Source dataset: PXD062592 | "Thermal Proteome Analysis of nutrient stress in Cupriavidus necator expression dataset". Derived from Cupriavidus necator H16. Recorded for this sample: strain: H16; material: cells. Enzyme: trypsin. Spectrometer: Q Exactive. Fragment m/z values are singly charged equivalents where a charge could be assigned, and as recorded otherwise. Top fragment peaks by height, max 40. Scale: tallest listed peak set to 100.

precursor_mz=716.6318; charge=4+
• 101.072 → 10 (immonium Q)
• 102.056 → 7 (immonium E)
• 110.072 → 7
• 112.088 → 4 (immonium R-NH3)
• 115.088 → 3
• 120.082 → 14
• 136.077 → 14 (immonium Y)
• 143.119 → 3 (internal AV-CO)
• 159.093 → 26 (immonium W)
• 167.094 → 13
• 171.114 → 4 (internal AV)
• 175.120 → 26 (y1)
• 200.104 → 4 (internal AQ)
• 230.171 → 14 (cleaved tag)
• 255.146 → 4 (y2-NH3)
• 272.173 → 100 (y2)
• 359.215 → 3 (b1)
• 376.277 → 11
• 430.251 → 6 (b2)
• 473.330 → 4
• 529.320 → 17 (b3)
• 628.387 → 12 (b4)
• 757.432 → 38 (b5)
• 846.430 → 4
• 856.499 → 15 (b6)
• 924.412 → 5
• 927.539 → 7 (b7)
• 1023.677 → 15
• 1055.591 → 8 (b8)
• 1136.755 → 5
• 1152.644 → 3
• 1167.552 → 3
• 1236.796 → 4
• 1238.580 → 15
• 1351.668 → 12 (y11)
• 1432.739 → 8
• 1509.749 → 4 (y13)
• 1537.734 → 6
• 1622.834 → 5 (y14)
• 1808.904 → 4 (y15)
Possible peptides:
  [TMT6plex]-EAVVEVAQWLASRPPEPQPYDPR, 99%
Mods: a TMT 6/10/11-plex tag on the N-terminus | Error: +4.0 ppm | Matched intensity: 74% | Species: Cupriavidus necator | Order not shown by the fragments: A11-S12, R13-D21